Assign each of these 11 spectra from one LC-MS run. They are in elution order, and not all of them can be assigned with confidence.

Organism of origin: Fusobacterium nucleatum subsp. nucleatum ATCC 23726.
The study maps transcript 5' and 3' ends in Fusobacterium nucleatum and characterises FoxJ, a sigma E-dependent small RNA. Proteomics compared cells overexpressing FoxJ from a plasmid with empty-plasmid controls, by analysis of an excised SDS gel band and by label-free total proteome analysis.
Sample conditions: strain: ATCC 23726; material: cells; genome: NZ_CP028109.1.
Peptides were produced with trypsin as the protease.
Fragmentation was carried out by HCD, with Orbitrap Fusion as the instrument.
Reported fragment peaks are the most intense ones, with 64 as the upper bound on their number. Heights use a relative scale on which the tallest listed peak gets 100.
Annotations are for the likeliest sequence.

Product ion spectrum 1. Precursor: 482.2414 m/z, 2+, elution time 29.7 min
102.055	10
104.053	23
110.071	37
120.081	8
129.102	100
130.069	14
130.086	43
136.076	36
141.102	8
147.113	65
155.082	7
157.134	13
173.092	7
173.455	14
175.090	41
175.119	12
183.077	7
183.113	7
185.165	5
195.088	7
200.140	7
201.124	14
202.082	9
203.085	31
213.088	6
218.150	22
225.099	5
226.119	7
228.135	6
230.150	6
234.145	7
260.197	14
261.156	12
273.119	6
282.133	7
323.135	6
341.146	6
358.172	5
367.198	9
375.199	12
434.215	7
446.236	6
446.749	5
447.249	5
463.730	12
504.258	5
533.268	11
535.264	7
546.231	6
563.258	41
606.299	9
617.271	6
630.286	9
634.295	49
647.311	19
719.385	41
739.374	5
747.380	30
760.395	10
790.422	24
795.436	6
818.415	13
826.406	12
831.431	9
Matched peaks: 129.102 -> y1-H2O | 147.113 -> y1 | 130.086 -> y1-NH3 | 175.090 -> a2 | 203.085 -> b2 | 104.053 -> immonium M | 647.311 -> y6 | 261.156 -> y2 | 375.199 -> y3 | 533.268 -> y5 | 760.395 -> y7 | 831.431 -> y8 | 630.286 -> y6-NH3 | 446.236 -> y4 | 273.119 -> int(NSA) | 358.172 -> y3-NH3
Candidates, best first:
  MAINSANNK isolated at M+1 (0.99)

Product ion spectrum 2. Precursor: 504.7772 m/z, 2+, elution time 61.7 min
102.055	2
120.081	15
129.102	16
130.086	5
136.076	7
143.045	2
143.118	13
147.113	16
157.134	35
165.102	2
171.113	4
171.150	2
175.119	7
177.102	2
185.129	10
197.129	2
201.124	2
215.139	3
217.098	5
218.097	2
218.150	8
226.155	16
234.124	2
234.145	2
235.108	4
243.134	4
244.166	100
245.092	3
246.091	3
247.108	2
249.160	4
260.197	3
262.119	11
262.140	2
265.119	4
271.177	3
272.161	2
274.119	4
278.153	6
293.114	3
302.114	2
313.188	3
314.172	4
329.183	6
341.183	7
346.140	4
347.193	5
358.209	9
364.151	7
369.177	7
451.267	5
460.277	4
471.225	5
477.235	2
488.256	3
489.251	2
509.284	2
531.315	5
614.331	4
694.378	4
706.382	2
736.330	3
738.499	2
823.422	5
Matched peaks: 157.134 -> a2 | 129.102 -> y1-H2O | 147.113 -> y1 | 185.129 -> b2 | 218.150 -> y2 | 136.076 -> immonium Y | 364.151 -> int(EYA) | 329.183 -> y3-H2O | 823.422 -> y7 | 531.315 -> y5 | 130.086 -> y1-NH3 | 347.193 -> y3 | 460.277 -> y4 | 694.378 -> y6 | 346.140 -> int(EYA-H2O) | 314.172 -> b3 | 201.124 -> y2-NH3 | 102.055 -> immonium E | 477.235 -> b4
Candidates, best first:
  AIEYALEAK isolated at M+1 (0.99)

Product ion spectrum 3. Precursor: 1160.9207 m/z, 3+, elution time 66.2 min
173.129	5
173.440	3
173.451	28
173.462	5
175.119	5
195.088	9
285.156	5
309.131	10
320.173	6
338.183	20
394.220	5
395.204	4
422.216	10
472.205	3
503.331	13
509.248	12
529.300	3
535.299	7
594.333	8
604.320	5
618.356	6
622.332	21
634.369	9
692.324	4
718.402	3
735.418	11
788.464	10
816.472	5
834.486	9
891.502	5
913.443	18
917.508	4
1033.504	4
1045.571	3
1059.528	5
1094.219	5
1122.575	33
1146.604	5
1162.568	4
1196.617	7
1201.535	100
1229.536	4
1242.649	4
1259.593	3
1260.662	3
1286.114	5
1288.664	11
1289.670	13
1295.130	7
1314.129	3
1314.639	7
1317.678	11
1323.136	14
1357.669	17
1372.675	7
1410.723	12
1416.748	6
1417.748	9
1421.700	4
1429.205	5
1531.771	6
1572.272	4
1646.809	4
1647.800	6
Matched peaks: 622.332 -> b6 | 338.183 -> b3 | 1323.136 -> y25++ | 503.331 -> y4 | 509.248 -> b5 | 1317.678 -> y12 | 735.418 -> b7 | 422.216 -> int(HGNI) | 309.131 -> int(HGN) | 788.464 -> y7 | 834.486 -> b8 | 1417.748 -> y13 isotope | 594.333 -> a6 | 1314.639 -> y25-NH3++ | 1372.675 -> y26++ | 1647.800 -> y15 isotope | 1416.748 -> y13 | 618.356 -> y5 | 320.173 -> b3-H2O | 1531.771 -> y14 | 285.156 -> int(GNI) | 816.472 -> b8-H2O | 604.320 -> b6-H2O | 173.129 -> a2 | 1429.205 -> y27++ | 1146.604 -> y10 | 1286.114 -> y24-NH3++ | 891.502 -> b9 | 917.508 -> y8 | 1646.809 -> y15 | 1242.649 -> y11-H2O | 395.204 -> b4 | 1260.662 -> y11 | 1045.571 -> y9 | 472.205 -> int(PTASD) | 1314.129 -> y25-H2O++
Candidates, best first:
  TVHGNIIVGPTASDVENKDDVGNTQEGLDTVRK isolated at M+2 (0.98)

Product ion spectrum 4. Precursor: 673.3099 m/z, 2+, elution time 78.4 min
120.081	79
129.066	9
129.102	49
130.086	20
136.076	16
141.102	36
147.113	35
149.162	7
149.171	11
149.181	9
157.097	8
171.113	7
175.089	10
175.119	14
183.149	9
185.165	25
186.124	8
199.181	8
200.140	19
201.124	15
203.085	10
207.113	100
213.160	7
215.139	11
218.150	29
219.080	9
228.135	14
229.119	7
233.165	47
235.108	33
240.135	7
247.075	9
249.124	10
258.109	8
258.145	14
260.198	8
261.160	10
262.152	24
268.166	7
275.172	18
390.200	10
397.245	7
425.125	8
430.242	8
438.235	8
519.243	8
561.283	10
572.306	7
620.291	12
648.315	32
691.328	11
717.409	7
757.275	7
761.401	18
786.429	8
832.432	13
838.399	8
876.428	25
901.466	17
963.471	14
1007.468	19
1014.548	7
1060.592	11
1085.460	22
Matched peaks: 120.081 -> immonium F | 129.102 -> y1-H2O | 233.165 -> a2 | 147.113 -> y1 | 1085.460 -> y10 | 130.086 -> y1-NH3 | 275.172 -> y2 | 258.145 -> y2-NH3 | 620.291 -> y5 | 691.328 -> y6 | 261.160 -> b2 | 390.200 -> y3 | 519.243 -> y4 | 838.399 -> y7
Candidates, best first:
  LFGSCFATEDQK (0.99)

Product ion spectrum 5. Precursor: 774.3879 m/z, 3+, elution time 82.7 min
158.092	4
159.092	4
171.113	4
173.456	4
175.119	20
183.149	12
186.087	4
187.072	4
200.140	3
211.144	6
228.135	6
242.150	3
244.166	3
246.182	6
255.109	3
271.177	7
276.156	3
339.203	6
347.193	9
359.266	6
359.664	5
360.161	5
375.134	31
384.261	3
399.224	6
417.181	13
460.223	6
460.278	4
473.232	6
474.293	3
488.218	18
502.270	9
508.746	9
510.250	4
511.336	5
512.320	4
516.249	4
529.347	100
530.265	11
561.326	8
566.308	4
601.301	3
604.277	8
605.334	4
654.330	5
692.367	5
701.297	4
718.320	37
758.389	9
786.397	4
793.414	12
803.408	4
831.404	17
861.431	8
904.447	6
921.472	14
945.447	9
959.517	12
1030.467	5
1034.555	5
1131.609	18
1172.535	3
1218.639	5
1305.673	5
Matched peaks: -
Candidates, best first: no peptide assigned

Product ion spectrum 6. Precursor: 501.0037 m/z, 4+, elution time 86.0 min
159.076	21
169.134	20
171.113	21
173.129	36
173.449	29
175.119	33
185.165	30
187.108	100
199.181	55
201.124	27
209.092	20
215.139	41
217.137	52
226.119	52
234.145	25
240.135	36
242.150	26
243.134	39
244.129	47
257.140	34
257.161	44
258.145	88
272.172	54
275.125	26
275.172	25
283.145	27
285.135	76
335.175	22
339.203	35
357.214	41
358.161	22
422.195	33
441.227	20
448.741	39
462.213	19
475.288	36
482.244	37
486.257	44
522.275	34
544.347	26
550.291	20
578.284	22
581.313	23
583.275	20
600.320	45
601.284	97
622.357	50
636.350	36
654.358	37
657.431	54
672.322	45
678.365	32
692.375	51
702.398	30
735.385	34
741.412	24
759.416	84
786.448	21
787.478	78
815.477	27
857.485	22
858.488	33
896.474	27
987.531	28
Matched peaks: 601.284 -> b5 | 258.145 -> y2-NH3 | 759.416 -> y6 | 226.119 -> b2-H2O | 622.357 -> y5 | 244.129 -> b2 | 672.322 -> b6 | 600.320 -> y10++ | 257.161 -> y2-H2O | 486.257 -> b4 | 357.214 -> b3 | 448.741 -> y7++ | 475.288 -> y4 | 339.203 -> b3-H2O | 522.275 -> y8++ | 422.195 -> int(FHH) | 896.474 -> y7 | 275.172 -> y2 | 741.412 -> y6-H2O | 358.161 -> int(IED) | 583.275 -> b5-H2O | 441.227 -> int(GVFH)
Candidates, best first:
  DKIEDAEGVFHHFSIQK isolated at M+1 (0.99)

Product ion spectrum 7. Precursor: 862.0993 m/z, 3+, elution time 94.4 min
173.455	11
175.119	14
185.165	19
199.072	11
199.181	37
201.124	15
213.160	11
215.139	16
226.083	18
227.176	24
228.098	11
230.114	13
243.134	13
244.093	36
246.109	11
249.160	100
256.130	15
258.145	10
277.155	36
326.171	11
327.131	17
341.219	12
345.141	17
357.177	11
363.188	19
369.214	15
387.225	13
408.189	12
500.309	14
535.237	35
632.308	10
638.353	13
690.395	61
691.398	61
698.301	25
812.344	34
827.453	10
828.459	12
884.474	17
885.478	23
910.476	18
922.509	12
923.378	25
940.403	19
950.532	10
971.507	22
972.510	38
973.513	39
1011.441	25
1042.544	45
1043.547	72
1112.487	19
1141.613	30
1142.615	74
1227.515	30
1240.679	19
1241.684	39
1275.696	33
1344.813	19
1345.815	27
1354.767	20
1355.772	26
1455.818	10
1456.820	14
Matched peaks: 199.181 -> a2 | 535.237 -> y5 | 812.344 -> y7 | 1227.515 -> y11 | 923.378 -> y8-NH3 | 1011.441 -> y9 | 698.301 -> y6 | 227.176 -> b2 | 1112.487 -> y10 | 940.403 -> y8 | 363.188 -> y3 | 500.309 -> b5 | 387.225 -> int(LTTA) | 258.145 -> y2-H2O
Candidates, best first:
  ILTTALKN(deam)GISMLDTAQNYGDSEK (0.65)

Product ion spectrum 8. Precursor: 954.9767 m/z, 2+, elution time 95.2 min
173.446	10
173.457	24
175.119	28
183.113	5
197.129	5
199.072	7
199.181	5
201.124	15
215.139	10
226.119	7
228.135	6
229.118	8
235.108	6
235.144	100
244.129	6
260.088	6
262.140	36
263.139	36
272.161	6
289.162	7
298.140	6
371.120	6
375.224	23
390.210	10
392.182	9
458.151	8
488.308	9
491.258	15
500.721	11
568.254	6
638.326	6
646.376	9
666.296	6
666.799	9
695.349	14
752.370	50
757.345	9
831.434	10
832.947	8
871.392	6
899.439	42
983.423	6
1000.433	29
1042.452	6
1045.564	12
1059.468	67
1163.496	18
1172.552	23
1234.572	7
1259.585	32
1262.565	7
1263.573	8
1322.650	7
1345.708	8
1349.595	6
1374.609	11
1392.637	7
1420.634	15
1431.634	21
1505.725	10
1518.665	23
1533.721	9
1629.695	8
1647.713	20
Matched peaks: 262.140 -> y2 | 1000.433 -> b8 | 375.224 -> y3 | 1163.496 -> b9 | 1420.634 -> b12 | 500.721 -> b8++ | 1505.725 -> a13 | 1533.721 -> b13 | 646.376 -> y6 | 392.182 -> int(EYV) | 488.308 -> y4 | 666.799 -> b11-H2O++ isotope | 757.345 -> b6 | 1263.573 -> b10 isotope | 1392.637 -> a12 | 1234.572 -> a10 | 1262.565 -> b10 | 666.296 -> b11-H2O++ | 272.161 -> int(SAL) | 871.392 -> b7 | 244.129 -> y2-H2O | 1349.595 -> b11
Candidates, best first:
  ENDRIENEYVSALLDK isolated at M+1 (0.99)

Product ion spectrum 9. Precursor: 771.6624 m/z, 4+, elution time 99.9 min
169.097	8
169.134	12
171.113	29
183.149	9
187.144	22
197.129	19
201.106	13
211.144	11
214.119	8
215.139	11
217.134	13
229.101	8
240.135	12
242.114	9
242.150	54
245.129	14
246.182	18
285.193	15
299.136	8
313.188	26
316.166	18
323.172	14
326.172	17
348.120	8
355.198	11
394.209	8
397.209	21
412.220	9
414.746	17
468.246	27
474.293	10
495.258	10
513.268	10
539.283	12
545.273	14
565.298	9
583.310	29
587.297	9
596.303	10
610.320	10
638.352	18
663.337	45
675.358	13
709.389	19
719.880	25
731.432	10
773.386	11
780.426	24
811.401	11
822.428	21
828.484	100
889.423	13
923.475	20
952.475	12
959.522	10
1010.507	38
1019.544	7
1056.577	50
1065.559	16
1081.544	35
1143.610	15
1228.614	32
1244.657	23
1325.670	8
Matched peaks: 828.484 -> y8 | 242.150 -> b3 | 1056.577 -> y10 | 583.310 -> int(PGSILD) | 171.113 -> b2 | 468.246 -> int(PVEAA) | 313.188 -> b4 | 780.426 -> b9 | 1244.657 -> y12 | 397.209 -> int(APVE) | 709.389 -> b8 | 246.182 -> y2 | 638.352 -> b7 | 414.746 -> y8++ | 326.172 -> int(PVE) | 1143.610 -> y11 | 285.193 -> a4 | 240.135 -> int(AAP) | 355.198 -> int(PGSI) | 474.293 -> y4 | 731.432 -> y7 | 959.522 -> y9 | 242.114 -> int(PGS) | 214.119 -> int(AAA)
Candidates, best first:
  VAAAPVEAAP(ox)AATATTGGTTITSPMPGSILDVK isolated at M+1 (0.90)

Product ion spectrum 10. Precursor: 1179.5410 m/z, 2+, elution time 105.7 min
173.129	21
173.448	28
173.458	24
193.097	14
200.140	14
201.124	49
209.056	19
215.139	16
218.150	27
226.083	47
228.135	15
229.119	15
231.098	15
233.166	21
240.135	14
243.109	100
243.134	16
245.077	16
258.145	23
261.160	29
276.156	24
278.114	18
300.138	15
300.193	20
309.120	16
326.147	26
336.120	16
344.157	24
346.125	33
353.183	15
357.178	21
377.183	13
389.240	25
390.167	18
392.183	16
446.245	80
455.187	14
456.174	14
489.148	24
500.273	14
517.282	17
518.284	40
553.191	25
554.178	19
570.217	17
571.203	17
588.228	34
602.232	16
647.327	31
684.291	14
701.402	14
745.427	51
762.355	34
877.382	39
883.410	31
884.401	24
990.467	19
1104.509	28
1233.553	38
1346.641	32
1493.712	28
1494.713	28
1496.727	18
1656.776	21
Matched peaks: 243.109 -> b2 | 201.124 -> int(DL-CO) | 226.083 -> b2-NH3 | 518.284 -> y4 | 877.382 -> y7 | 1233.553 -> y10 | 762.355 -> y6 | 588.228 -> b5 | 346.125 -> int(TED) | 1346.641 -> y11 | 647.327 -> y5 | 261.160 -> int(FI) | 1494.713 -> y12 isotope | 1493.712 -> y12 | 1104.509 -> y9 | 326.147 -> b3-H2O | 389.240 -> y3 | 276.156 -> y2 | 344.157 -> b3 | 489.148 -> int(DDEE) | 258.145 -> y2-H2O | 1656.776 -> y13 | 233.166 -> int(FI-CO) | 357.178 -> int(IEN) | 990.467 -> y8 | 570.217 -> b5-H2O | 571.203 -> b5-NH3 | 245.077 -> int(ED) | 243.134 -> int(IE) | 215.139 -> int(IE-CO) | 392.183 -> int(DLY) | 231.098 -> int(TE) | 229.119 -> int(DL) | 228.135 -> int(NI) | 455.187 -> b4-H2O | 456.174 -> b4-NH3 | 684.291 -> b6-NH3 | 200.140 -> int(NI-CO) | 500.273 -> y4-H2O
Candidates, best first:
  NQTEDLYFIENIDDEEIEK isolated at M+1 (0.99)

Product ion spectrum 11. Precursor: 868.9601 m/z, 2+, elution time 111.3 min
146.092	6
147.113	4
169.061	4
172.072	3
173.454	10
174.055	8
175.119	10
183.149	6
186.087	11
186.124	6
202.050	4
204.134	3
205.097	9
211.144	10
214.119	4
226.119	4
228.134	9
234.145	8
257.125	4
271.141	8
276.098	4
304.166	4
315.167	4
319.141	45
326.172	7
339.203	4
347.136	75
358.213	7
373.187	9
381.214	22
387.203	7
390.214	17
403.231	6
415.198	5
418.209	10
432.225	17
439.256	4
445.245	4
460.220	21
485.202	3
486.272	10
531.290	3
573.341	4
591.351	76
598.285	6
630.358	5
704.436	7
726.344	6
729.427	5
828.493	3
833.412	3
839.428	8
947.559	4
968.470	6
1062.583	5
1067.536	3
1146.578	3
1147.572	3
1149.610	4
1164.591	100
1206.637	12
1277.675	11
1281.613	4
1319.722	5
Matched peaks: 591.351 -> y5 | 319.141 -> b3 | 381.214 -> y3 | 390.214 -> a4 | 1206.637 -> y12 | 418.209 -> b4 | 205.097 -> b2 | 271.141 -> int(GNV) | 234.145 -> y2 | 358.213 -> int(PIF) | 704.436 -> y6 | 1319.722 -> y13 | 1062.583 -> y10 | 573.341 -> y5-H2O | 445.245 -> int(PIFS) | 947.559 -> y9 | 147.113 -> y1 | 1149.610 -> y11 | 1147.572 -> b12 isotope | 531.290 -> b5 | 1146.578 -> b12
Candidates, best first:
  FGNVLGSN(deam)GSVIPIFSK (0.99)